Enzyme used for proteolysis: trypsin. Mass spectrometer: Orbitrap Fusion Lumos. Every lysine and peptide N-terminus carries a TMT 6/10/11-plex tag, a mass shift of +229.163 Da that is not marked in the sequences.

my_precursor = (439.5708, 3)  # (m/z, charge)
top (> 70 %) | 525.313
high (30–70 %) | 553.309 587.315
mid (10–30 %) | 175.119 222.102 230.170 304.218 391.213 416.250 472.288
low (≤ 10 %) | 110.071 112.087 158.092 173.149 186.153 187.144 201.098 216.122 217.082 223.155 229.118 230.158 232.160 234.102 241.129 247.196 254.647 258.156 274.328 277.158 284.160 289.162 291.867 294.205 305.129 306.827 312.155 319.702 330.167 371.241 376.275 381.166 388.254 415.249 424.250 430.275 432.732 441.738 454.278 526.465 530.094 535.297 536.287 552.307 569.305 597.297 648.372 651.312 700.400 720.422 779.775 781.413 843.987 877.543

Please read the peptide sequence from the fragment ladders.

The 3+ precursor at m/z 439.5708 corresponds to a neutral mass of 1315.691 Da.

Beginning at water plus a proton (19.018), read the y ions from the C-terminus:
y1 175.119: +156.101 = R
y? 536.287: +361.168 = residues not identified by this step
y? 651.312: +115.025 = D
Final y -> MH+: 665.39 = residues not identified by this step

b series, N-terminal end first, starting from the mass of a proton (1.007):
b1 416.250: +415.243 = W with the terminal +229.16
b2 553.309: +137.059 = H
b4 781.413: +228.104 = a gap consistent with D + L/I, or E + V, or M + P, or N + N

b 553.309 plus y 651.312 differs from the neutral mass plus two protons by 113.08 = L/I

Together the steps give WHLD{361.168}R, with each open stretch written as its mass. Read L as L or I.

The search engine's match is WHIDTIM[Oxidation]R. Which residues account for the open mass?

The gap of 361.168 is TIM[Oxidation], calculated 361.167.
Total: 1315.691 Da calculated, 1315.691 Da from the precursor.

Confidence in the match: very strong
Peak annotations: [(110.07, "imm H"), (112.09, "imm R-NH3"), (158.09, "y1-NH3+"), (175.12, "y1+"), (217.08, "int DT"), (229.12, "int ID"), (230.17, "intact tag"), (258.16, "y2-CH4SO+"), (277.16, "b2++"), (305.13, "y2-NH3+"), (312.16, "int IDT-H2O"), (330.17, "int IDT"), (371.24, "y3-CH4SO+"), (388.25, "a1+"), (391.21, "b4++"), (416.25, "b1+"), (432.73, "b5-H2O++"), (441.74, "b5++"), (472.29, "y4-CH4SO+"), (525.31, "a2+"), (535.30, "b2-H2O+"), (536.29, "y4+"), (553.31, "b2+"), (587.32, "y5-CH4SO+"), (651.31, "y5+"), (700.40, "y6-CH4SO+"), (781.41, "b4+")]